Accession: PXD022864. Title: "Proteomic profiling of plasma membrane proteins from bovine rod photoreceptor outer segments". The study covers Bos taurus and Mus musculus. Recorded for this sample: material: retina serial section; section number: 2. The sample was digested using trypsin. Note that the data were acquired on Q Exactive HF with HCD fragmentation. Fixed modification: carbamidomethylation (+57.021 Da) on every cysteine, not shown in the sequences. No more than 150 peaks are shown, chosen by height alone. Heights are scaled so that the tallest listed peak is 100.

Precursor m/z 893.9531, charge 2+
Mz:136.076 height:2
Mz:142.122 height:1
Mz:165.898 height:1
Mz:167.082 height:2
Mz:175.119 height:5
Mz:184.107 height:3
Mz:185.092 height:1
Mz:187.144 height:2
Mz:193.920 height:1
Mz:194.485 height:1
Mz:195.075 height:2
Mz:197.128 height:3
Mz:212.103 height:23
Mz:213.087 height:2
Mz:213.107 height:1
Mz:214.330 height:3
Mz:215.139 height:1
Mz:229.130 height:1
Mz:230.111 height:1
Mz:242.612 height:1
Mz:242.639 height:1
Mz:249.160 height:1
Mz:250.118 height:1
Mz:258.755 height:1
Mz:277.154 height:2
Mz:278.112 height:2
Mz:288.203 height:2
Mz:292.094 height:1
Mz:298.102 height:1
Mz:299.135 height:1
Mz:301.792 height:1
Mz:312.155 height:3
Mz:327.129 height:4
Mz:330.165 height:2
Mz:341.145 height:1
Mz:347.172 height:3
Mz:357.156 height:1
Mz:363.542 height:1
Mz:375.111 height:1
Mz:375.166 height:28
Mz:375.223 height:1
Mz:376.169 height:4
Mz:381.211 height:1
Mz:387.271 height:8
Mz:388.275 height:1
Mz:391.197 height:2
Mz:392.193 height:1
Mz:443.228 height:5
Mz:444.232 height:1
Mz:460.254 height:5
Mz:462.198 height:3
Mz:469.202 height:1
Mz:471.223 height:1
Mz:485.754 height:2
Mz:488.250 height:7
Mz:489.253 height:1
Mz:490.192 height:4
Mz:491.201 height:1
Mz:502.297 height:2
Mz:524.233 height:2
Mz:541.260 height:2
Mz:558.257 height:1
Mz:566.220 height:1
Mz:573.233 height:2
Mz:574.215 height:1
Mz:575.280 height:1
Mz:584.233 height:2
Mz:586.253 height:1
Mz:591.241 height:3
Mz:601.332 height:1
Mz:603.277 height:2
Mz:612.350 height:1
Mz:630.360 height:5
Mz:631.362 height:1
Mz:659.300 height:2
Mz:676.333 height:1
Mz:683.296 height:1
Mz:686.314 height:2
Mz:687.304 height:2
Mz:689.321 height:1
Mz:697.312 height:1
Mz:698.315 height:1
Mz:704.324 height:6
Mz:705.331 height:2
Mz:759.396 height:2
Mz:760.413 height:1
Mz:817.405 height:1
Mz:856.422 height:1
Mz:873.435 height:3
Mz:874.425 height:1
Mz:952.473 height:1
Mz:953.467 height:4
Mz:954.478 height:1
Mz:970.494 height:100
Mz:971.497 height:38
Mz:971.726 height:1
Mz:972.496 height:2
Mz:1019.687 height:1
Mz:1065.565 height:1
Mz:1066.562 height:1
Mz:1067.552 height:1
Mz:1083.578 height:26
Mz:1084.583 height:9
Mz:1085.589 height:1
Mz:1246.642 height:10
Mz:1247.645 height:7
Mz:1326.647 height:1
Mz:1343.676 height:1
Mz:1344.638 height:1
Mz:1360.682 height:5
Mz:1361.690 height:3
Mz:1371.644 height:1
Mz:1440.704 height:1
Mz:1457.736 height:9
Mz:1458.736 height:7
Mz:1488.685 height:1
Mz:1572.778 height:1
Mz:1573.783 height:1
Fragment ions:
imm Y 136.076
y1 175.119
internal PN-CO 184.107
internal DP-CO 185.092
a2 187.144
b2-H2O 197.128
internal PN 212.103
internal DP 213.087
internal PN isotope 213.107
b2 215.139
internal YL-CO 249.160
internal NY-CO 250.118
internal YL 277.154
internal NY 278.112
y2 288.203
b3-H2O 312.155
internal DPN 327.129
b3 330.165
internal PNE 341.145
internal PNY 375.166
internal PNY isotope 376.169
y3 387.271
y3 isotope 388.275
internal NYL 391.197
internal PNEQ 469.202
y8(2+) 485.754
internal PNYL 488.250
internal PNYL isotope 489.253
internal DPNY 490.192
y4 502.297
b5-NH3 524.233
b5 541.260
internal PNEQD 584.233
y5-H2O 612.350
y5 630.360
y5 isotope 631.362
a6 676.333
internal PNEQDV 683.296
b6-H2O 686.314
b6-NH3 687.304
b6 704.324
b6 isotope 705.331
y6 759.396
b7 817.405
y7-NH3 856.422
y7 873.435
y8-H2O 952.473
y8-NH3 953.467
y8-NH3 isotope 954.478
y8 970.494
y8 isotope 971.497
y8 2nd isotope 972.496
y9-H2O 1065.565
y9-NH3 1066.562
y9 1083.578
y9 isotope 1084.583
y9 2nd isotope 1085.589
y10 1246.642
y10 isotope 1247.645
y11 1360.682
y11 isotope 1361.690
y12-NH3 1440.704
y12 1457.736
y12 isotope 1458.736
y13 1572.778
y13 isotope 1573.783
Candidates, best first:
  ITDPNYLPNEQDVLR (99%)
Modified residues: none
Chemical formula: C78H123N21O27
Calculated monoisotopic mass: 1785.8897 Da
Share of listed intensity explained: 85%
Protein: Guanine nucleotide-binding protein G(t) subunit alpha-2 (Gnat2, P50149)
Protein positions: 162-176
Taxon: Mus musculus
Residues whose order the peaks leave open: I1-T2